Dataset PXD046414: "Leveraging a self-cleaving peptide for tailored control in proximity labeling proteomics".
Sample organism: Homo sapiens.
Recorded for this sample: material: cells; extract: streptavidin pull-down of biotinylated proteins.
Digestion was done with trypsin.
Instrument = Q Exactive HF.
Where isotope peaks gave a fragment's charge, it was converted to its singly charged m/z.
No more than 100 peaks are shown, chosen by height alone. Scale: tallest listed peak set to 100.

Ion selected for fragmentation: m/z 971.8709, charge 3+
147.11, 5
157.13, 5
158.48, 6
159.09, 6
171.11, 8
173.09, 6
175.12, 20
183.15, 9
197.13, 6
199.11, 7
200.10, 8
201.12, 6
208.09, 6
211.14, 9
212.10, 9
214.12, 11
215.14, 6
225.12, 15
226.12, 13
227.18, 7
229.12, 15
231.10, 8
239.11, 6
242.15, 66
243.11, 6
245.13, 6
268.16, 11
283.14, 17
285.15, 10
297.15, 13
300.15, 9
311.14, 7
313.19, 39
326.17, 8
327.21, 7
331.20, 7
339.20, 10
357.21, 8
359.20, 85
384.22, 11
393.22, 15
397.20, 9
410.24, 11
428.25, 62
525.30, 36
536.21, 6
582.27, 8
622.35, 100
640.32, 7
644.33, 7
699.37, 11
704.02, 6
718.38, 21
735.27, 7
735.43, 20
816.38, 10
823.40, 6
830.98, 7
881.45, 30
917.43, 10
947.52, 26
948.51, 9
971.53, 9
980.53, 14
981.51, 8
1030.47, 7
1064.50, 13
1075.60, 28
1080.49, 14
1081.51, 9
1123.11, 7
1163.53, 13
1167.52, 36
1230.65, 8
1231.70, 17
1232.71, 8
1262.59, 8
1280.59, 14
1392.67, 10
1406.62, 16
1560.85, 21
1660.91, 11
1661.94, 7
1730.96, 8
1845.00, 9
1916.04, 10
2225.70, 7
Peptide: LQAAATLTEVANGIESLGVKPDLPPPPSK (prob. 99%)
Modified residues: none | Formula: C130H217N33O42 | Precursor mass error: +1.7 ppm | Bond coverage: 17 of 28 | Protein match: Host cell factor 1 (HCFC1, P51610) | Protein positions: 1775-1803 | Species: Homo sapiens | Observed mass: 2912.591 Da
Interpreted peaks:
- y1, 147.11
- internal-VA, 171.11
- internal-AT, 173.09
- internal-LP-CO, 183.15
- internal-TL-H2O, 197.13
- internal-QA, 200.10
- internal-SL, 201.12
- internal-LP, 211.14
- internal-AAA, 214.12
- internal-TL, 215.14
- b2-NH3, 225.12
- internal-EV, 229.12
- internal-TE, 231.10
- b2, 242.15
- internal-ANG, 243.11
- internal-VAN, 285.15
- internal-EVA, 300.15
- b3, 313.19
- internal-PDL, 326.17
- y3, 331.20
- internal-AATL, 357.21
- b4, 384.22
- y4-H2O, 410.24
- y4, 428.25
- y5, 525.30
- y6, 622.35
- y7, 735.43
- y9, 947.52
- b10-H2O, 980.53
- b10-NH3, 981.51
- y10, 1075.60
- y22²⁺, 1123.11
- y12, 1231.70
- y15, 1560.85
- y17, 1730.96
- y18, 1845.00
- y19, 1916.04